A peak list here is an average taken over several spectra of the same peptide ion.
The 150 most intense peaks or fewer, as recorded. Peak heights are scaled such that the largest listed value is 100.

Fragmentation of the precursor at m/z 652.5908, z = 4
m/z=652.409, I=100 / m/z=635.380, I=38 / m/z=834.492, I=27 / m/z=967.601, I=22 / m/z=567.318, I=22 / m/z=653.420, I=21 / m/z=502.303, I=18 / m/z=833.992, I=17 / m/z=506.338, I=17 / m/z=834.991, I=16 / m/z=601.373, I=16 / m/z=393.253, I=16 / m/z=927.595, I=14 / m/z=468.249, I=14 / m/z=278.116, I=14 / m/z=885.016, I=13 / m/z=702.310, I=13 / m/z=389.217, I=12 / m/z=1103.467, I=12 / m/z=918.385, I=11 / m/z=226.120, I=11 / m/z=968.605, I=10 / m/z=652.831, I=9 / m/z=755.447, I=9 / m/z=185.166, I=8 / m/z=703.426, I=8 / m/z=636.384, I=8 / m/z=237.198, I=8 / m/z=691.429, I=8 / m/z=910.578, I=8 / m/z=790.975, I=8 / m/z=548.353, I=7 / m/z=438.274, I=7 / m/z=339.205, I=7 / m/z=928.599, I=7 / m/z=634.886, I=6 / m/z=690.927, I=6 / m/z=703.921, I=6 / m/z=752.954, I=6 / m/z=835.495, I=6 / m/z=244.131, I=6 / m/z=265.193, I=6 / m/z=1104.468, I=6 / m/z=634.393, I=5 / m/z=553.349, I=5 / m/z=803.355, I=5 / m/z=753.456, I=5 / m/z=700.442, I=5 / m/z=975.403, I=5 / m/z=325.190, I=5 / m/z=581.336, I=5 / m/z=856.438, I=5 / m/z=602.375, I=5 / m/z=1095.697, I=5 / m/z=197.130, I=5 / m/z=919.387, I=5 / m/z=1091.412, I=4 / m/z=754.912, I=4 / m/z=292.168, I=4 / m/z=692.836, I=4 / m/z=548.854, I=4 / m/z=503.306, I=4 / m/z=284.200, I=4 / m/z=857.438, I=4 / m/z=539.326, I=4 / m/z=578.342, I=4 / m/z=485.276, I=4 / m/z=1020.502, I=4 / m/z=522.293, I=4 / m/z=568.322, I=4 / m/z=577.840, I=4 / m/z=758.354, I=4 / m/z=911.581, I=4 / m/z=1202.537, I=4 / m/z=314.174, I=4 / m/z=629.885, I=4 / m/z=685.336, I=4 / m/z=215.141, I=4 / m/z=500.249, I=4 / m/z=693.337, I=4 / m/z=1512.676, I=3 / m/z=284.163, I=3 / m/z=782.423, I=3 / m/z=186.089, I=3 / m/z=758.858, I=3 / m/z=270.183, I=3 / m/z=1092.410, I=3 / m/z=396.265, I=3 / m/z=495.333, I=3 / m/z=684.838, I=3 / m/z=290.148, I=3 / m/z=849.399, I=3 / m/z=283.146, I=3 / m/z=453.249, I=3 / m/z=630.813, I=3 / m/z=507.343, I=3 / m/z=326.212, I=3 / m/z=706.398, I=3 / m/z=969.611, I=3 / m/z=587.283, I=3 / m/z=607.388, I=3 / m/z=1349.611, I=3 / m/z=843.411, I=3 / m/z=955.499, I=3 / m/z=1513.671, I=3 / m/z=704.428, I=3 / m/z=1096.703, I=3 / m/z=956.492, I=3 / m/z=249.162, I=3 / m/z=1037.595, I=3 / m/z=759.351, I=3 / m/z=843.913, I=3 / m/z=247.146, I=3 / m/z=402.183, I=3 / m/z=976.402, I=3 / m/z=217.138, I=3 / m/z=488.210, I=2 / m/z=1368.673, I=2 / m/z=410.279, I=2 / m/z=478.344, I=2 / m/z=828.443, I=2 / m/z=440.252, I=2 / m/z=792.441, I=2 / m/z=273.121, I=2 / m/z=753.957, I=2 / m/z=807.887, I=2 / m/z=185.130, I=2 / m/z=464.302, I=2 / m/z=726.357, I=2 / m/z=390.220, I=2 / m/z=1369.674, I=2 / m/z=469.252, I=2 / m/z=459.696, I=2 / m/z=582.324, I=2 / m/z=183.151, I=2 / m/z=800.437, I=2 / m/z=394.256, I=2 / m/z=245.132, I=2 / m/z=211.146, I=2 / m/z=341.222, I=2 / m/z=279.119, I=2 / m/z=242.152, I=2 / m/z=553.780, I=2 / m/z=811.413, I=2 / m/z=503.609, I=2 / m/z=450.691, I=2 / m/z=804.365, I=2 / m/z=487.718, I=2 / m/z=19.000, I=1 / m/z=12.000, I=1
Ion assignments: 290.148 y2+ | 389.217 y3+ | 502.303 y4+ | 601.373 y5+ | 700.442 y6+ | 910.578 y8+ | 967.601 y9+ | 1095.697 y10+ | 548.353 y10++ | 629.885 y11++ | 703.426 y12++ | 752.954 y13++ | 500.249 b4+ | 587.283 b5+ | 702.310 b6+ | 803.355 b7+ | 402.183 b7++ | 918.385 b8+ | 459.696 b8++ | 975.403 b9+ | 488.210 b9++ | 1103.467 b10+ | 1202.537 b11+ | 1349.611 b12+ | 1512.676 b13+ | 849.399 b15++ | 273.121 y2-NH3+ | 485.276 y4-NH3+ | 450.691 b8-H2O++ | 396.265 internal KGPL | 390.220 y3+ isotope | 503.306 y4+ isotope | 548.854 y10++ isotope | 602.375 y5+ isotope | 703.921 y12++ isotope | 704.428 y12++ 2nd isotope | 753.456 y13++ isotope | 753.957 y13++ 2nd isotope | 804.365 b7+ isotope | 911.581 y8+ isotope | 919.387 b8+ isotope | 968.605 y9+ isotope | 969.611 y9+ 2nd isotope | 976.402 b9+ isotope | 1096.703 y10+ isotope | 1104.468 b10+ isotope | 1513.671 b13+ isotope
Proposed peptides:
1. VREDSDTDGQVFYKGPLVVLVDR - 0.99
Molecular formula: C115H183N31O38 | Intensity explained: 28% | From protein: Tail-specific protease (prc, P23865) | Taxon: Escherichia coli

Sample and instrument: The sample originates from Escherichia coli. MS2 fragmentation method: HCD.